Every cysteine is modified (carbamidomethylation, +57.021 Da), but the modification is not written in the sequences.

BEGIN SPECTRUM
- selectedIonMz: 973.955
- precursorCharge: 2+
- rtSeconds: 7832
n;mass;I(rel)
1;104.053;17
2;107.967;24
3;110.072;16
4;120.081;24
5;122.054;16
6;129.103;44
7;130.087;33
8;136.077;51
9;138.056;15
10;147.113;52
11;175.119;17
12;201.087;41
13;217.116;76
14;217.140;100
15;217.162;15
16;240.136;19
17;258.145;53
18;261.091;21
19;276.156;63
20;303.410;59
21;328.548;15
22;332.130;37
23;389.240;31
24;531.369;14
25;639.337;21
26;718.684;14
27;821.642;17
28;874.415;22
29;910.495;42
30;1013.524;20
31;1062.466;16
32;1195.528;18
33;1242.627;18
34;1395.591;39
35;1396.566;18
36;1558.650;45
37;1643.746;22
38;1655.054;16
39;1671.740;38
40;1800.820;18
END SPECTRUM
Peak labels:
ion	m/z
y1 +K	147.113
y2 +E	276.156
y3 +I	389.240
y5 +SY	639.337
y8 +RFA	1013.524
y10 +ND	1242.627
b2 +AE	201.087
b3 +M	332.130
b12	1395.591
b13 +Y	1558.650
b14 +I	1671.740
b15 +E	1800.820
y1-H2O	129.103
y1-NH3	130.087
y2-H2O	258.145
a14	1643.746
EM internal	261.091
M immonium	104.053
F immonium	120.081
Y immonium	136.077
Leading candidate: AEMMELNDRFASYIEK (confidence 99%)
Modified residues: none
Chemical formula: C84H131N21O28S2
Calculated mass: 1945.8914 Da
Explained intensity: 56%
Bond coverage: 9 of 15
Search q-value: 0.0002
From protein: Glial fibrillary acidic protein (GFAP, P14136)
Protein positions: 71-86
Organism: Homo sapiens
Precursor neutral mass: 1945.895 Da
Stretches of unproven order: A1-E2, M4-L6, N7-D8, R9-A11

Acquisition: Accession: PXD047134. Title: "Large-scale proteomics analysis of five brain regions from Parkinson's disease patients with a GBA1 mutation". Organism(s): Homo sapiens. Conditions of this sample: material: brain tissue; clinical group: idiopathic Parkinson's disease. Proteins were subjected to digestion with trypsin. Instrument: Q Exactive HF, HCD.